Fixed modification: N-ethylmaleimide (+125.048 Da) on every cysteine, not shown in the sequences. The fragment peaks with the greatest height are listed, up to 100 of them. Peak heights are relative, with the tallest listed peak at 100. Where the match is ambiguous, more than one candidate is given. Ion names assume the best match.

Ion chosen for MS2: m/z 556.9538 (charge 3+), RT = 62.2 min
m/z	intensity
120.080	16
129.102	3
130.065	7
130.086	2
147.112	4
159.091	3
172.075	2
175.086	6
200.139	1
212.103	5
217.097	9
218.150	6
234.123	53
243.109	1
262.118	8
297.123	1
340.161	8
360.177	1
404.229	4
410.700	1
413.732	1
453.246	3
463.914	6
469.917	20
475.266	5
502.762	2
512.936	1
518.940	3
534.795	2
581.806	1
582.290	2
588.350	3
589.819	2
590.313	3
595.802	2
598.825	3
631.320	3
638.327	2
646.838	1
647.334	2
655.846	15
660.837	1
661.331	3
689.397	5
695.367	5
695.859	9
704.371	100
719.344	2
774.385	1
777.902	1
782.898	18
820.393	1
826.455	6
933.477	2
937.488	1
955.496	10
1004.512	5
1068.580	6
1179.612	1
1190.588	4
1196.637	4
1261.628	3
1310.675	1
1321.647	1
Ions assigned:
mz,ion
147.112,y1 +K
218.150,y2 +A
404.229,y3 +W
475.266,y4 +A
588.350,y5 +I
689.397,y6 +T
826.455,y7 +H
413.732,y7 2+
955.496,y8 +E
1068.580,y9 +I
534.795,y9 2+
1196.637,y10 +Q
598.825,y10 2+
1310.675,y11 +N
655.846,y11 2+
704.371,y12 2+ +P
469.917,y12 3+
777.902,y13 2+ +F
518.940,y13 3+
262.118,b2 +NF
129.102,y1-H2O
130.086,y1-NH3
200.139,y2-H2O
937.488,y8-H2O
1179.612,y10-NH3
589.819,y10-H2O 2+
590.313,y10-NH3 2+
646.838,y11-H2O 2+
647.334,y11-NH3 2+
695.367,y12-H2O 2+
695.859,y12-NH3 2+
234.123,a2
212.103,internal PN
243.109,internal NQ
340.161,internal PNQ
453.246,internal PNQI
582.290,internal PNQIE
719.344,internal PNQIEH
120.080,imm(F)
159.091,imm(W)
Call: NFPNQIEHTIAWAK
Confidence: confident
Modified residues: none | Formula: C77H113N21O21 | Theoretical neutral mass: 1667.8420 Da | Explained intensity: 80% | Backbone bonds with an ion: 13 of 13 | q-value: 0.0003 | Neutral mass: 1667.840 Da | Residues whose order the peaks leave open: none

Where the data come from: Organisms in this study: Yarrowia lipolytica and Rhodotorula toruloides. Sample details: strain: IFO0880; material: cells; method: label-free data-dependent acquisition, Orbitrap Fusion Lumos. Digestion of the proteins employed trypsin. Dissociation method: HCD.